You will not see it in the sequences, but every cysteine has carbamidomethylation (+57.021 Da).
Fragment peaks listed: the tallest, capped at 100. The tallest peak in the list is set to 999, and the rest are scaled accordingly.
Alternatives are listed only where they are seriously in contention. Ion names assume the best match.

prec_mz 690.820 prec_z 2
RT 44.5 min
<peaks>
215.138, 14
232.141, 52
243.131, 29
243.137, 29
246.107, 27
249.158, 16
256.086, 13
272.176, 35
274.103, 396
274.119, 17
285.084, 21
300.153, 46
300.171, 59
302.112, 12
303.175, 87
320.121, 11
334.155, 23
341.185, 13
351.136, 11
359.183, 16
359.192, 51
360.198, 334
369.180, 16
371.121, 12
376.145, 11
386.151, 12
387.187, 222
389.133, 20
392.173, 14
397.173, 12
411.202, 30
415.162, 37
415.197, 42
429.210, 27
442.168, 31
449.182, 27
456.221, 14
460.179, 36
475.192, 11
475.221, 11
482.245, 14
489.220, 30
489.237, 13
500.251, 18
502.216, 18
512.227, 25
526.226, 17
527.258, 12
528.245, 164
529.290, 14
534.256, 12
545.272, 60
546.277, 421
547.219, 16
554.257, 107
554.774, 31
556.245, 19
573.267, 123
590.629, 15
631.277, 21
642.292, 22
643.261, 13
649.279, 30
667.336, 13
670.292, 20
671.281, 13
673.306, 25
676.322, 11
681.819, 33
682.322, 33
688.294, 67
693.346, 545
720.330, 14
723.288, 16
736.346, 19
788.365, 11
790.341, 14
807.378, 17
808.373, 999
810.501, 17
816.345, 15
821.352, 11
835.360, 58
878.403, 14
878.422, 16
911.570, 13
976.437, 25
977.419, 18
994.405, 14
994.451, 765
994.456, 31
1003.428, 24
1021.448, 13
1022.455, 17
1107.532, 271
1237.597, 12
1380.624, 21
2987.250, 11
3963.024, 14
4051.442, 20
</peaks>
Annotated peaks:
- 808.373: y7
- 994.451: y8
- 693.346: y6
- 546.277: y5
- 274.103: b3
- 360.198: y4
- 1107.532: y9
- 387.187: b4
- 573.267: b5
- 303.175: y3
- 688.294: b6
- 545.272: y9-H2O^2
- 300.171: int. LW
- 835.360: b7
- 232.141: y2
- 359.192: a4
- 300.153: int. GEL
- 415.197: int. LWD
- 272.176: int. LW-CO
- 682.322: parent-H2O^2 iso1
- 681.819: parent-H2O^2
- 489.220: y8-NH3^2
- 411.202: int. ELW-H2O
- 449.182: int. WDF
- 246.107: a3
- 429.210: int. ELW
- 976.437: y8-H2O
- 1003.428: b8-H2O
- 334.155: int. FW
- 1380.624: parent
- 977.419: y8-NH3
- 274.119: int. WD-CO
- 1022.455: b8 iso1
- 369.180: b4-H2O
- 1021.448: b8
- 302.112: int. WD
- 676.322: y6-NH3
Candidate peptides: {"SGELWDFWGAGR": "99%"}
PTMs: none
Formula: C64H85N17O18
Theoretical neutral mass: 1379.6258 Da
Intensity explained: 79%
Bonds covered: 8 of 11
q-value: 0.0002
Termini: one end was not made by the enzyme
Stretches of unproven order: S1-E3, G11-R12

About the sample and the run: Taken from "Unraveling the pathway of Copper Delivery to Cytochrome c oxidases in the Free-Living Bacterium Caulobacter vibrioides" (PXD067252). Sample from Caulobacter vibrioides NA1000. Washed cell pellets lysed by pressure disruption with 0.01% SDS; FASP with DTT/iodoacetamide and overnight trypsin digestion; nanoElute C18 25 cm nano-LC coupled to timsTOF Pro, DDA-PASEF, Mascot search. Conditions of this sample: strain: NA1000; material: whole cells. Digestion protease: trypsin. Acquisition was done on timsTOF Pro.